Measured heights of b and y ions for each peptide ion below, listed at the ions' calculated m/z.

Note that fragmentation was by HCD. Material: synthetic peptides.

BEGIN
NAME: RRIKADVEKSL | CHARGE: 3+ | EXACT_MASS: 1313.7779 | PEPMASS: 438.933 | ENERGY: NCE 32
m/z|Abund|Annotation
132.102|0.20|y1
219.134|0.35|y2
347.229|0.03|y3
370.730|0.73|b6²⁺
420.264|0.12|b7²⁺
476.271|0.09|y4
484.785|0.89|b8²⁺
548.833|1.00|b9²⁺
575.340|0.03|y5
592.349|0.12|b10²⁺
740.453|0.05|b6
968.564|0.03|b8
END

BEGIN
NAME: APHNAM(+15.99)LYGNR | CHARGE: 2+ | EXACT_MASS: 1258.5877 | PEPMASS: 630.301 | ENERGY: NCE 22
m/z|Abund|Annotation
306.156|0.02|b3
346.183|0.01|y3
546.256|1.00|y9²⁺
594.783|0.05|y10²⁺
840.403|0.02|y7
954.446|0.03|y8
1091.505|0.02|y9
END

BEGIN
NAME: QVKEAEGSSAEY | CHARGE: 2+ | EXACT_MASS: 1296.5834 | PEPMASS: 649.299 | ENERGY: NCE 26
m/z|Abund|Annotation
182.081|1.00|y1
228.134|0.22|b2
311.124|0.49|y2
356.229|0.04|b3
382.161|0.15|y3
415.206|0.07|b8²⁺
458.722|0.40|b9²⁺
469.193|0.11|y4
494.241|0.40|b10²⁺
556.225|0.04|y5
556.309|0.15|b5
558.762|0.93|b11²⁺
613.246|0.11|y6
685.352|0.24|b6
829.405|0.24|b8
916.437|0.27|b9
987.474|0.69|b10
1070.464|0.29|y10
1116.517|0.42|b11
1169.532|0.02|y11
END

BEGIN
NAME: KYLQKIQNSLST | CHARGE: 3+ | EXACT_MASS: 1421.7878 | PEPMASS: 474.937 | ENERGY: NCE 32
m/z|Abund|Annotation
120.066|1.00|y1
207.098|0.40|y2
292.166|0.12|b2
387.747|0.02|b6²⁺
405.250|0.15|b3
451.777|0.05|b7²⁺
508.798|0.12|b8²⁺
533.308|0.18|b4
552.314|0.18|b9²⁺
608.856|0.05|b10²⁺
652.372|0.02|b11²⁺
661.403|0.13|b5
774.487|0.09|b6
902.546|0.06|b7
1016.589|0.02|b8
1103.621|0.03|b9
END

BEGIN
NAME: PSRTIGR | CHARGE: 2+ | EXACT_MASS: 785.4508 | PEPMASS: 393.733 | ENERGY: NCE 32
m/z|Abund|Annotation
175.119|1.00|y1
185.092|0.28|b2
232.140|0.16|y2
301.690|0.15|y5²⁺
306.677|0.08|b6²⁺
341.193|0.15|b3
345.206|0.28|y6²⁺
442.241|0.13|b4
446.272|0.64|y4
555.325|0.11|b5
612.346|0.36|b6
END

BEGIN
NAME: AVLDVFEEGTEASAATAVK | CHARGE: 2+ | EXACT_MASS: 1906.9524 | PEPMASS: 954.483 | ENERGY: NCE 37
m/z|Abund|Annotation
147.113|0.18|y1
171.113|1.00|b2
246.181|0.14|y2
284.197|0.21|b3
317.218|0.17|y3
399.224|0.78|b4
418.266|0.30|y4
489.303|0.23|y5
498.292|0.11|b5
560.340|0.18|y6
647.372|0.24|y7
718.409|0.20|y8
847.452|0.10|y9
948.500|0.06|y10
1005.521|0.31|y11
1134.564|0.17|y12
1263.606|0.22|y13
1410.675|0.19|y14
1509.743|0.05|y15
END

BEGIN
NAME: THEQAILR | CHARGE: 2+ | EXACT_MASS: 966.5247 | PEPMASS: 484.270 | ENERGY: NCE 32
m/z|Abund|Annotation
175.119|0.11|y1
239.114|0.49|b2
288.203|0.03|y2
368.156|0.11|b3
401.287|0.03|y3
433.746|0.47|y7²⁺
472.324|0.11|y4
496.215|0.02|b4
567.252|0.03|b5
600.383|0.34|y5
680.336|0.02|b6
729.425|1.00|y6
866.484|0.02|y7
END

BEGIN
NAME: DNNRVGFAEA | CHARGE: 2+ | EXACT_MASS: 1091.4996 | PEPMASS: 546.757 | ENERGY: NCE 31
m/z|Abund|Annotation
219.098|0.14|y2
230.077|0.09|b2
290.135|0.10|y3
375.201|0.03|y7²⁺
402.193|0.10|b7²⁺
432.222|0.04|y8²⁺
437.712|0.10|b8²⁺
500.221|0.25|b4
502.233|0.06|b9²⁺
599.290|0.20|b5
656.311|0.28|b6
749.394|0.03|y7
803.379|0.68|b7
863.437|0.10|y8
874.417|1.00|b8
1003.459|0.17|b9
END

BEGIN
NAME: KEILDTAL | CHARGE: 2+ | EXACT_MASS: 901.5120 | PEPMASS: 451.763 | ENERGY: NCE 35
m/z|Abund|Annotation
132.102|1.00|y1
203.139|0.25|y2
258.145|0.13|b2
304.187|0.01|y3
350.697|0.02|b6²⁺
371.229|0.21|b3
484.313|0.22|b4
599.340|0.33|b5
700.388|0.34|b6
771.425|0.23|b7
END

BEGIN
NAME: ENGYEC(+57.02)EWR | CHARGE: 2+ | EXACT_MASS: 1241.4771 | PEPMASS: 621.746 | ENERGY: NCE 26
m/z|Abund|Annotation
175.119|0.20|y1
244.093|0.10|b2
301.114|0.07|b3
361.198|0.34|y2
390.161|0.02|y5²⁺
464.178|0.04|b4
471.692|0.07|y6²⁺
490.241|0.23|y3
500.203|0.03|y7²⁺
593.220|0.01|b5
650.271|0.84|y4
779.314|1.00|y5
942.377|0.18|y6
999.399|0.55|y7
END